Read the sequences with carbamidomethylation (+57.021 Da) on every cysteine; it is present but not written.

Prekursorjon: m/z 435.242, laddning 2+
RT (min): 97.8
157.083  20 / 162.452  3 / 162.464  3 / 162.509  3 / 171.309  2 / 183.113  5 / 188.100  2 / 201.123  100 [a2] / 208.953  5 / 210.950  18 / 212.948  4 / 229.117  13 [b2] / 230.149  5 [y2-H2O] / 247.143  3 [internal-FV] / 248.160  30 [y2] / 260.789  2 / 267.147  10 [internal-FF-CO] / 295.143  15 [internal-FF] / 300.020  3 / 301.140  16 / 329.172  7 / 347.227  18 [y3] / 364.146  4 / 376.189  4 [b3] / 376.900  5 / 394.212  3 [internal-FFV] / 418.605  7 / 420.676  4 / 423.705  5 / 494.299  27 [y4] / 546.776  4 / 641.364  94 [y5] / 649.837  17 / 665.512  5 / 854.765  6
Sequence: DLFFVTK
Confidence: strong
PTMs: none
Chemical formula: C43H64N8O11
Calculated monoisotopic mass: 868.4695 Da
Share of listed intensity explained: 68%
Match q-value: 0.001
Measured neutral mass: 868.469 Da
Stretches of unproven order: D1-L2, T6-K7

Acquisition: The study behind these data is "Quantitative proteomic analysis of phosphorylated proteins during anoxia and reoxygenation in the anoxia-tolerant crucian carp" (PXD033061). In terms of species, the sample is from Carassius carassius. Conditions of this sample: material: brain; extract: phosphopeptides (TiO2 enrichment). Peptides were produced with trypsin as the protease. For these measurements the instrument was Q Exactive.